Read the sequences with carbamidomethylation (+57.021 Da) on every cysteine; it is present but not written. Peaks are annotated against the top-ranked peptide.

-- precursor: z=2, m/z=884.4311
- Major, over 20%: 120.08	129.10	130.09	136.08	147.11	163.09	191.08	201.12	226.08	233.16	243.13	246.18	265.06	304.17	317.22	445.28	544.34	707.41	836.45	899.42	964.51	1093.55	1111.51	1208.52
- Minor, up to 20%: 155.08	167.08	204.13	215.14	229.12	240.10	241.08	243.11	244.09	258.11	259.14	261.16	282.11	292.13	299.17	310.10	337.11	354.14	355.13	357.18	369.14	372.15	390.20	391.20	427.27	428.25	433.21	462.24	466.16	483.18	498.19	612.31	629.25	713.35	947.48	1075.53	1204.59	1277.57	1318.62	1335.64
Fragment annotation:
120.08 F immonium
129.10 y1-H2O
130.09 y1-NH3
136.08 Y immonium
147.11 y1
163.09 a1
191.08 b1
215.14 LE-CO internal
226.08 EN-H2O internal
240.10 QE-H2O internal
243.11 NQ internal
243.13 LE internal
244.09 EN internal
246.18 y2
258.11 QE internal
299.17 VQA internal
304.17 b2
317.22 y3
354.14 ENQ-H2O internal
357.18 LEN internal
372.15 ENQ internal
391.20 YVQ internal
427.27 y4-H2O
428.25 y4-NH3
433.21 b3
445.28 y4
462.24 YVQA internal
544.34 y5
707.41 y6
836.45 y7
947.48 y8-NH3
964.51 y8
1093.55 y9
1204.59 y10-NH3
1318.62 y11-NH3
Potential peptides:
- (carb)-FLENQEQEYVQAVK | good
Modified residues: carbamylation on the N-terminus | Monoisotopic mass: 1766.8475 Da | Share of listed intensity explained: 70% | Cleavages seen: 12 of 13 | Observed mass: 1766.848 Da | Residues the ladder does not order: N4-Q5

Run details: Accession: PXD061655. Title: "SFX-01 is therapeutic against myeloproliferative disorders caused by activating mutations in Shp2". This sample is of Mus musculus origin. CD11b+ bone marrow cells lysed in 8 M urea with phosphatase inhibitors; 110 µg protein trypsin-digested; desalting and TiO2 phosphopeptide enrichment on AssayMAP Bravo; nanoLC (60 min gradient) on Q Exactive Plus, data-dependent top15. Experimental condition: material: CD11b+ myeloid bone marrow cells; genotype: Ptpn11 D61G heterozygous; time: 2 h; medium: serum-free medium; extract: TiO2-enriched phosphopeptides. Digestion protease: trypsin.